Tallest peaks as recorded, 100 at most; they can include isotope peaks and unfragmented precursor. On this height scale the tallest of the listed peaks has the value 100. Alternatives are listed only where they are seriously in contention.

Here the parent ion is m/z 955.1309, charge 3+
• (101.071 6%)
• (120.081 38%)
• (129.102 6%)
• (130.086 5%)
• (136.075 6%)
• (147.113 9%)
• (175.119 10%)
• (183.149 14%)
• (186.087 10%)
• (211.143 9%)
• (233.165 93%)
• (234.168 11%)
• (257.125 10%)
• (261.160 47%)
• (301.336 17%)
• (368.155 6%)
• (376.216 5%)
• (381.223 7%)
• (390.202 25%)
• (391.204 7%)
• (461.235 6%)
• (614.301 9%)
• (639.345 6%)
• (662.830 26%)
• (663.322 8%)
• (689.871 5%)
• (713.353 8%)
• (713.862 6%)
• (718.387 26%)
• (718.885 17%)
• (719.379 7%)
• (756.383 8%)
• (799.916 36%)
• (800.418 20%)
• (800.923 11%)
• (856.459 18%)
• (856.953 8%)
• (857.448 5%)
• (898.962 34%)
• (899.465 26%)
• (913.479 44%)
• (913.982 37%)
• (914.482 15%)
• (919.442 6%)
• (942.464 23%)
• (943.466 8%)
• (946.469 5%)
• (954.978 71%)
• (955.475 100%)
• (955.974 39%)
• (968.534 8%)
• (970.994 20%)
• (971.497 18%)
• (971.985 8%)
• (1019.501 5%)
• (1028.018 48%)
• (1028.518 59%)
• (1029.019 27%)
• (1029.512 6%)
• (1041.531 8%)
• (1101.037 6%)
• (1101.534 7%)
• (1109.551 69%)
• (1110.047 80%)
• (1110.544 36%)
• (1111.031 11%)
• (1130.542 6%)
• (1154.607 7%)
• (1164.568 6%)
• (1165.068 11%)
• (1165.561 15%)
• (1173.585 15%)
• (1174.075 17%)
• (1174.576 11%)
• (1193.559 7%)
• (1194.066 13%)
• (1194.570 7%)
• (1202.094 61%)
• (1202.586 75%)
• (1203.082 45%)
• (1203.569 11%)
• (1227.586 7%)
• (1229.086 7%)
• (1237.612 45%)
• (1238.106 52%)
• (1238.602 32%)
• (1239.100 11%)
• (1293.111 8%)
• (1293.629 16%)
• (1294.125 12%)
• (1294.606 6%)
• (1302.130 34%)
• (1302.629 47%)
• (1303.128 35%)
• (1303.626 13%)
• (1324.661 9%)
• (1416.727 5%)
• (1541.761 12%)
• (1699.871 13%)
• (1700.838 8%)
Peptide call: FIEAGQYNDNLYGTSVQSVRFVAER (0.90)
Elemental formula: C127H191N35O41
Monoisotopic mass: 2862.3937 Da
Precursor mass error: -8.0 ppm
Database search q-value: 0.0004
Protein: Disks large homolog 2 (Dlg2, Q91XM9)
Order not fixed by the main ion series: F1-I2, S15-E24
Interpreted peaks:
233.17	a2
1110.05	y19++ 13C
1202.59	y21++ 13C
1109.55	y19++
1202.09	y21++
1028.52	y18++ 13C
1238.11	y22++ 13C
1028.02	y18++
261.16	b2
1302.63	y23++ 13C
1237.61	y22++
1203.08	y21++ 13C2
913.48	y16++
120.08	immonium F
913.98	y16++ 13C
1110.54	y19++ 13C2
799.92	y14++
1303.13	y23++ 13C2
1302.13	y23++
1238.60	y22++ 13C2
1029.02	y18++ 13C2
718.39	y13++
390.20	b3
800.42	y14++ 13C
970.99	y17++
856.46	y15++
971.50	y17++ 13C
718.89	y13++ 13C
1293.63	y23-NH3++
914.48	y16++ 13C2
1173.59	y20++
1165.56	y20-NH3++ 13C
1303.63	y23++ 13C3
1194.07	y21-NH3++ 13C
1294.13	y23-NH3++ 13C
1239.10	y22++ 13C3
800.92	y14++ 13C2
1165.07	y20-NH3++
234.17	a2 13C
175.12	y1
257.13	int(AGQ)
186.09	int(GQ)
1293.11	y23-H2O++
856.95	y15++ 13C
1193.56	y21-NH3++
1101.53	y19-NH3++ 13C
1229.09	y22-NH3++
391.20	b3 13C
1194.57	y21-NH3++ 13C2
461.24	b4
1164.57	y20-H2O++
639.35	y11++
136.08	immonium Y
101.07	immonium Q
1101.04	y19-NH3++
1029.51	y18++ 13C3
857.45	y15++ 13C2
1019.50	y18-NH3++
689.87	y12++

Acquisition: The sample is from Mus musculus. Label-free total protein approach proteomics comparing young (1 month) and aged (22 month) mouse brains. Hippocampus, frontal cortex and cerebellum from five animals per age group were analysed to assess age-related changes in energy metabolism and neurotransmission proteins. Sample details: strain: C57BL/10J; extract: SDS lysate, MED FASP LysC and trypsin digest. The protease here was trypsin. MS/MS on Q Exactive HF, fragmentation by HCD.